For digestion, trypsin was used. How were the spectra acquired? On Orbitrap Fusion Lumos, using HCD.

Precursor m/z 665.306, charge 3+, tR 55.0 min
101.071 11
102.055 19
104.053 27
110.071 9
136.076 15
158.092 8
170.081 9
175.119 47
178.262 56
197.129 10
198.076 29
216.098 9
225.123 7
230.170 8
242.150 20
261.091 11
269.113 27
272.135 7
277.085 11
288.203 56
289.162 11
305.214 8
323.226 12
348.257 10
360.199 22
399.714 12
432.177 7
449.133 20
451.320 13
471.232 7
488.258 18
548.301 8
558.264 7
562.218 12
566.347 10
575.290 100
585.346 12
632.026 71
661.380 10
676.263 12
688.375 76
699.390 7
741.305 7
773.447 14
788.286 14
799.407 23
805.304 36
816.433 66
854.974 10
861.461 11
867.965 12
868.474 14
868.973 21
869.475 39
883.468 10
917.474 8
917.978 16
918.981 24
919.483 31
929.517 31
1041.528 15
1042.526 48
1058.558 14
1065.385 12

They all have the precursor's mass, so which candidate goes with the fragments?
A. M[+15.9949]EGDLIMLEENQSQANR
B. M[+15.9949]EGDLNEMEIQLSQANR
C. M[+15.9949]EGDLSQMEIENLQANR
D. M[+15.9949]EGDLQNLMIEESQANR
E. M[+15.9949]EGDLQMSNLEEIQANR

M[+15.9949]EGDLNEMEIQLSQANR, option B.

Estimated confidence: very strong, 99%
Ion assignments:
ion	m/z
imm. Q	101.071
imm. E	102.055
imm. M	104.053
y1-NH3	158.092
y1	175.119
internal-SQ	216.098
internal-IQ	242.150
internal-EM	261.091
y2-NH3	272.135
b2	277.085
y2	289.162
y3	360.199
y7-H2O^2+	399.714
b4	449.133
y4-NH3	471.232
y4	488.258
y5-NH3	558.264
b5	562.218
y5	575.290
b6	676.263
y6	688.375
b7-CH4SO	741.305
y7-NH3	799.407
b7	805.304
y7	816.433
y8	929.517
y9-NH3	1041.528
y9	1058.558
b9	1065.385